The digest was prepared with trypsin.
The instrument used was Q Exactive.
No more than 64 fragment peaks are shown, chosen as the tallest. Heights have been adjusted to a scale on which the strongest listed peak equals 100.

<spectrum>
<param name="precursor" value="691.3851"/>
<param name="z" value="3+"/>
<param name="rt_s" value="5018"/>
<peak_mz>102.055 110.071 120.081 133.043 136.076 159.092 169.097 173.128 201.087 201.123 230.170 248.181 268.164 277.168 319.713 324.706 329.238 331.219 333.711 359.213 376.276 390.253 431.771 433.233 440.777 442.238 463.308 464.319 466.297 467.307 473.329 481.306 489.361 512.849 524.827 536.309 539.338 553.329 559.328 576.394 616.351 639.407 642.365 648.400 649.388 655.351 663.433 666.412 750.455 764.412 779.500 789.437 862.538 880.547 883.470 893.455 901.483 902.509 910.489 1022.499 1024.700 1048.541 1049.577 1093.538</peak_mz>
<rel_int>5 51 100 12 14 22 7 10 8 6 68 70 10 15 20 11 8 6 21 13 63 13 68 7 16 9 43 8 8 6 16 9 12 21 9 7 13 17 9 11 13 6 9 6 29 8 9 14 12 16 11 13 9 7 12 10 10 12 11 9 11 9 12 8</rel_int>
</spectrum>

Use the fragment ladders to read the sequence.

Precursor: m/z 691.3851; charge: 3+; neutral mass: 2071.133 Da.

y ions, from the C-terminus, starting at water plus a proton (19.018):
y1 376.276: +357.258 = K(+229.16)
y2 463.308: +87.032 = S
y3 649.388: +186.080 = W
y4 764.412: +115.024 = D
y5 893.455: +129.043 = E
y6 1022.499: +129.044 = E
y7 1093.538: +71.039 = A
MH+ - last y ion: 978.60 = unidentified residues

Here is the b series, read from the N-terminus and starting from a proton (1.007):
b1 329.238: +328.231 = V with the terminal +229.16
b2 466.297: +137.059 = H
b3 553.329: +87.032 = S
b4 666.412: +113.083 = L/I
b5 779.500: +113.088 = L/I
b6 880.547: +101.047 = T

The complement of y 1093.538 lies 99.06 from b 880.547: V

This spectrum was matched to (+229.16)-VHSILTVAEEDWSK(+229.16), which has a computed mass of 2071.136 Da. Telling L from I takes more than these masses.

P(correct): 99%
Fragment annotation: imm. E at 102.055, imm. H at 110.071, imm. W at 159.092, SI-CO internal at 173.128, AE internal at 201.087, SI internal at 201.123, intact tag at 230.170, b3-H2O²⁺ at 268.164, b3²⁺ at 277.168, b4-H2O²⁺ at 324.706, b1 at 329.238, b4²⁺ at 333.711, y1 at 376.276, b5²⁺ at 390.253, b6-H2O²⁺ at 431.771, b6²⁺ at 440.777, y2 at 463.308, b2 at 466.297, b7-H2O²⁺ at 481.306, b3 at 553.329, b4-H2O at 648.400, y3 at 649.388, b4 at 666.412, y4 at 764.412, b5 at 779.500, b6-H2O at 862.538, b6 at 880.547, y5 at 893.455, y6 at 1022.499, y7 at 1093.538